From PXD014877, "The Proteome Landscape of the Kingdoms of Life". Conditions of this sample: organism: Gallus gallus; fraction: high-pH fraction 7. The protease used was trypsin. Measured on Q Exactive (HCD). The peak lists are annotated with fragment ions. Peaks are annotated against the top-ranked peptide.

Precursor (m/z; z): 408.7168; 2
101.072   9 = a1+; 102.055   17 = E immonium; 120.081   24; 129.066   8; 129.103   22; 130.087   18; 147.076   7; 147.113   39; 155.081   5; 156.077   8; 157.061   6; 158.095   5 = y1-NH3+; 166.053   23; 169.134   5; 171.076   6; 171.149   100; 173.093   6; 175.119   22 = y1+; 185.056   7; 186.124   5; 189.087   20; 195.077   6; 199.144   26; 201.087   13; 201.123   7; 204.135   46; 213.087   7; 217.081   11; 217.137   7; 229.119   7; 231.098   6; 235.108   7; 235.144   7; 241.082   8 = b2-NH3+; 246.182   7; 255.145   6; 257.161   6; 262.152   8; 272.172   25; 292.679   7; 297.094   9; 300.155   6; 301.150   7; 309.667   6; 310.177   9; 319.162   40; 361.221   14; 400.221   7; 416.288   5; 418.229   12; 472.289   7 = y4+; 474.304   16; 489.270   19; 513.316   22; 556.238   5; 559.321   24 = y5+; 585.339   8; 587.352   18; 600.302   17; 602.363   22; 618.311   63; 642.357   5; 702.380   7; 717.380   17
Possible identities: {"QESSPIR": "weak", "TPWLDGK": "very weak"}
Another sequence also explains some of the peaks.
Neutral mass: 815.419 Da